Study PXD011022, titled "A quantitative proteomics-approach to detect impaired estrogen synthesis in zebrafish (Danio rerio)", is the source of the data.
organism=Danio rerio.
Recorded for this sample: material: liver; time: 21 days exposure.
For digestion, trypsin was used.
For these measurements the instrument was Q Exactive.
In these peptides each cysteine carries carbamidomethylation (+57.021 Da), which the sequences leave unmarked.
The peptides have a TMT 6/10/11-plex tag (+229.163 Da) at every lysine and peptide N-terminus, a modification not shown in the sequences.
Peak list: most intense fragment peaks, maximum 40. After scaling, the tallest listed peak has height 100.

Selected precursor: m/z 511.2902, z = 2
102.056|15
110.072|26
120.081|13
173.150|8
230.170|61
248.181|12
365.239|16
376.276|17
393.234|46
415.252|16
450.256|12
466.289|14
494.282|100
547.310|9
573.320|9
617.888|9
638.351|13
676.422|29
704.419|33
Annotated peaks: imm(E) 102.056, cleaved tag 230.170, a1 365.239, b1 393.234, a2 466.289, b2 494.282, b3-18 573.320, a4 676.422, b4 704.419
Candidate sequences:
1. YTPLEVA	90%
PTMs: only the fixed ones
Molecular formula: C45[13C]4H77N8[15N]O14
Matched intensity: 71%
Bonds covered: 3 of 6
From protein: Fructose-bisphosphate aldolase B (aldob, Q8JH71)
Residues: 244-250
Protein's organism: Danio rerio